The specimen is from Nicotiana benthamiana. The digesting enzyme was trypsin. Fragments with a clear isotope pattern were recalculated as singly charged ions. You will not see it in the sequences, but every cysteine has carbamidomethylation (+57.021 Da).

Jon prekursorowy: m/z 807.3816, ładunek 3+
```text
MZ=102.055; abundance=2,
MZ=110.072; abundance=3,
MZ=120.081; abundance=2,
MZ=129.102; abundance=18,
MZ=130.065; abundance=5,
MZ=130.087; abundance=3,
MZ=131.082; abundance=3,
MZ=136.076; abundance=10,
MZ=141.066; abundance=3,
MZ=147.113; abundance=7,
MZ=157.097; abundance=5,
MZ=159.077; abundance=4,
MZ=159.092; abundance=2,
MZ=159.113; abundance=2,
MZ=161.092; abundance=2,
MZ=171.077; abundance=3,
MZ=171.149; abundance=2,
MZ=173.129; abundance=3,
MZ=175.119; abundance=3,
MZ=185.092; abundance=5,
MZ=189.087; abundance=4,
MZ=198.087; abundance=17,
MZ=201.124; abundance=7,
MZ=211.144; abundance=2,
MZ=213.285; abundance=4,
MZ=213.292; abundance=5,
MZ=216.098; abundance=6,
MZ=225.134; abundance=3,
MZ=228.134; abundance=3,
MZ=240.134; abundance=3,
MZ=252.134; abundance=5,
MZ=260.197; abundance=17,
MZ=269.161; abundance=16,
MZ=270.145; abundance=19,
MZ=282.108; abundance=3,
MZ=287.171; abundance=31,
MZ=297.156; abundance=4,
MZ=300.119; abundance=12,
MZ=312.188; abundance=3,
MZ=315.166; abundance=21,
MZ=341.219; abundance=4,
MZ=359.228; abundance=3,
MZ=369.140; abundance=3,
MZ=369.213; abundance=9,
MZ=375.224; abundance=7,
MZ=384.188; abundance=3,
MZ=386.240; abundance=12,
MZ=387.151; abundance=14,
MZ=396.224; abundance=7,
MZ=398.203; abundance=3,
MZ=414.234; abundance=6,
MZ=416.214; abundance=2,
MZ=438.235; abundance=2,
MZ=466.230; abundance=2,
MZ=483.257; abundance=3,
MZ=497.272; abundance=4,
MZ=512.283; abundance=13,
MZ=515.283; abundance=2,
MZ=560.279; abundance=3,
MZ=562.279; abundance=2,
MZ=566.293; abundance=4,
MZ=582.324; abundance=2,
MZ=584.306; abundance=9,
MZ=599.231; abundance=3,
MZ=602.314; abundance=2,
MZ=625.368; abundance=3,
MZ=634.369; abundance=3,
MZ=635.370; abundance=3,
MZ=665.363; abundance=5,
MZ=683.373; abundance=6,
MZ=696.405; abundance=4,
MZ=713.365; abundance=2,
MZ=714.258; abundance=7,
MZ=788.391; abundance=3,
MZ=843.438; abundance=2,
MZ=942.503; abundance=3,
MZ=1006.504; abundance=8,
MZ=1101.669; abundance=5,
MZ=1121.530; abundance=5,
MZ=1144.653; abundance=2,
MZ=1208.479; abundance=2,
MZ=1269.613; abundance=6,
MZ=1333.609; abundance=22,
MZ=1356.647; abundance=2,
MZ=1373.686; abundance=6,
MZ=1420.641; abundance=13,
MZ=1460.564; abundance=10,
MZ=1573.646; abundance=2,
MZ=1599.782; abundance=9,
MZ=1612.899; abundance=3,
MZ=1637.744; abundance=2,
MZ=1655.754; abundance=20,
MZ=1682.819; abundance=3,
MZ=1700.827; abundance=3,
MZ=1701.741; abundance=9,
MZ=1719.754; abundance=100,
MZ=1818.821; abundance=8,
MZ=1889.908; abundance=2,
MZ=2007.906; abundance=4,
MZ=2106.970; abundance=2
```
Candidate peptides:
#1 GTGVVTSVPSDSPDDYM[Oxidation]ALHDLK (confident, 99%)
Chemical formula: C103H162N26O39S | Intensity explained: 70% | Backbone bonds with an ion: 18 of 22 | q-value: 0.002
Annotation: 110.07: imm(H); 129.10: y1-18; 130.09: y1-17; 131.08: a2; 136.08: imm(Y); 141.07: b2-18; 147.11: y1; 157.10: int GV; 159.08: b2; 161.09: int TS-28; 171.08: int TS-18; 173.13: int VT-28; 185.09: int PS; 189.09: int TS; 198.09: b3-18; 201.12: int VT; 216.10: b3; 260.20: y2; 282.11: int PSD-18; 287.17: a4; 297.16: b4-18; 300.12: int PSD; 315.17: b4; 375.22: y3; 386.24: a5; 387.15: int PSDS; 396.22: b5-18; 414.23: b5; 497.27: b6-18; 512.28: y4; 515.28: b6; 584.31: b7-18; 599.23: int PSDSPD; 602.31: b7; 625.37: y5; 683.37: b8-18; 696.41: y6; 843.44: y7; 942.50: y8-64; 1006.50: y8; 1121.53: y9; 1269.61: y11-64; 1333.61: y11; 1356.65: y12-64; 1420.64: y12; 1655.75: y15-64; 1701.74: y15-18; 1719.75: y15; 1818.82: y16